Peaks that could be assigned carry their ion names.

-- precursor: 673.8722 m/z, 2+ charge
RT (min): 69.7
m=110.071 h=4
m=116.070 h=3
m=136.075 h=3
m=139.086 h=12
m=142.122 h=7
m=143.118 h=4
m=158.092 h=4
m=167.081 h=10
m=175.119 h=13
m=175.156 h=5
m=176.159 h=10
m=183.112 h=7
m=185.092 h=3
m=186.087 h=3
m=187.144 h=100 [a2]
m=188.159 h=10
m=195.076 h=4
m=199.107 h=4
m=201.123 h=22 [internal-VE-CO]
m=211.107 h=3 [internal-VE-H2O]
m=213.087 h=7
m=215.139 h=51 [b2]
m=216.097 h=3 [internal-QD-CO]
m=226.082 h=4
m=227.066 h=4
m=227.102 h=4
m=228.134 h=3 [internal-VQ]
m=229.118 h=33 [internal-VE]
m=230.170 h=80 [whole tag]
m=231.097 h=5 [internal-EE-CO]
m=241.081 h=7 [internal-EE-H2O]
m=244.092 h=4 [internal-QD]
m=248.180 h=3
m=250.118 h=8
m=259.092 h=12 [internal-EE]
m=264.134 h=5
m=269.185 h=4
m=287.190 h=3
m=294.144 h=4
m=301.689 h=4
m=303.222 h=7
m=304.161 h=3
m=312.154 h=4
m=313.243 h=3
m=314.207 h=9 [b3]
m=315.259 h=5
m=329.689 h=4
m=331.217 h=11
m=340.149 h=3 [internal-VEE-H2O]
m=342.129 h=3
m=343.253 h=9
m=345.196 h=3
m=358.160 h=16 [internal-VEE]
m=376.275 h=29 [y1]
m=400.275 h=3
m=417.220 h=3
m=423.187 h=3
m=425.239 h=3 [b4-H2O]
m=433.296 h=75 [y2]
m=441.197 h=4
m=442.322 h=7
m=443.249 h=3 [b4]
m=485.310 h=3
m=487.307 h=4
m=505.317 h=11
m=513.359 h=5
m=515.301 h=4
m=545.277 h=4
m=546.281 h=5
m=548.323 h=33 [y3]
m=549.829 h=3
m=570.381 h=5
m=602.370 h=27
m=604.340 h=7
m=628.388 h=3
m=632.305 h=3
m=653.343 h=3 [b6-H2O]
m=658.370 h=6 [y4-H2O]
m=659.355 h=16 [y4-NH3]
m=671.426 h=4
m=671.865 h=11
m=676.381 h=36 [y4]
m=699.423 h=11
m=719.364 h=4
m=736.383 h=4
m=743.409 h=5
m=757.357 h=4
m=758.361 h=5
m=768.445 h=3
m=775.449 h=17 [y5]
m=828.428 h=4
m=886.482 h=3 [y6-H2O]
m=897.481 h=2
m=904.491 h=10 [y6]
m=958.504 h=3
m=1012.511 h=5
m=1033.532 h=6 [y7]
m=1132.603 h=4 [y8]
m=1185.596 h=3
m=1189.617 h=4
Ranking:
1. TIVEEVQDGK(tmt) (99%)
Modifications: a TMT 6/10/11-plex tag on K10; Molecular formula: C55[13C]4H100N13[15N]O21; Theoretical neutral mass: 1345.7292 Da; Mass error: +0.5 ppm; Share of listed intensity explained: 61%; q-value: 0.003; Source protein: Keratin, type I cytoskeletal 17 (KRT17, Q04695); Residues whose order the peaks leave open: T1-I2

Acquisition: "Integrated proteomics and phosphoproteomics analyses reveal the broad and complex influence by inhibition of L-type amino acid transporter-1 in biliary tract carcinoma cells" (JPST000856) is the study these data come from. The biological material was derived from Homo sapiens. The sample: strain: KKU-213; material: biliary tract cancer cells; extract: whole proteome. Enzymatic digestion was performed using trypsin. Acquisition instrument: Q Exactive.